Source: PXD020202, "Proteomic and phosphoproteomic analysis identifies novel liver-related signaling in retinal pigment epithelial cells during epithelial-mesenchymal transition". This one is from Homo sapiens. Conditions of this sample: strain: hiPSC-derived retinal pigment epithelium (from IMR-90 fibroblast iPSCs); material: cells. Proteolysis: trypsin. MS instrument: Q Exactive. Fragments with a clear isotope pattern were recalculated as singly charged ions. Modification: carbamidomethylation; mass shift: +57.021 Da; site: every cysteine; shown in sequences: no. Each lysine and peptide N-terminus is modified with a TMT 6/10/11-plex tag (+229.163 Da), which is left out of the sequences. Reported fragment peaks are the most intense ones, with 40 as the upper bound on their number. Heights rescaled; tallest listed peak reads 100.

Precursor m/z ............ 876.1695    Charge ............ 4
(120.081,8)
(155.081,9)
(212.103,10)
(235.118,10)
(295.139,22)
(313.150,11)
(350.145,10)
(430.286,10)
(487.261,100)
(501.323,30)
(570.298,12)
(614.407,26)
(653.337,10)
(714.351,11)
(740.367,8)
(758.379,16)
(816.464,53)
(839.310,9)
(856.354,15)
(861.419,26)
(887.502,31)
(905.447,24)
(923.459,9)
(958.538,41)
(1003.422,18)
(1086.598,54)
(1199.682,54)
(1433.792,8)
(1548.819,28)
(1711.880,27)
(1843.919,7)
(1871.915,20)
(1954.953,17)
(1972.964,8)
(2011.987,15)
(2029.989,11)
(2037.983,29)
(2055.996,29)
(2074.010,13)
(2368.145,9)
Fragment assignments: 120.081: immonium F | 155.081: int(PG) | 212.103: int(PGG) | 235.118: int(PH) | 313.150: int(TPGG) | 350.145: int(PHD) | 430.286: b2 | 487.261: y5 | 501.323: b3 | 570.298: y6-H3PO4 | 614.407: b4 | 758.379: y8-H3PO4 | 816.464: b6 | 856.354: y8 | 887.502: b7 | 905.447: y9-H3PO4 | 958.538: b8 | 1003.422: y9 | 1086.598: b9 | 1199.682: b10 | 1433.792: b12 | 1548.819: b13 | 1711.880: b14 | 1843.919: a15 | 1871.915: b15 | 1954.953: b16-H2O | 1972.964: b16 | 2055.996: b17-H2O | 2074.010: b17 | 2368.145: b21-H2O
Top candidate: TVAISDAAQLPHDYCTTPGGTLFSTT[+79.9663]PGGTR
Match probability: 0.95
Runners-up: nothing close
Chemical formula: C145[13C]4H235N39[15N]O53PS; Calculated monoisotopic mass: 3500.6486 Da; Precursor error: +0.1 ppm; Share of listed intensity explained: 83%; Backbone bonds with an ion: 17 of 30; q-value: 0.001; Source protein: Eukaryotic translation initiation factor 4E-binding protein 2 (EIF4EBP2, Q13542); Location: 21-51; Order taken from the database: T1-V2, S5-D6, P11-H12, P18-L22, S24-T26, P27-R31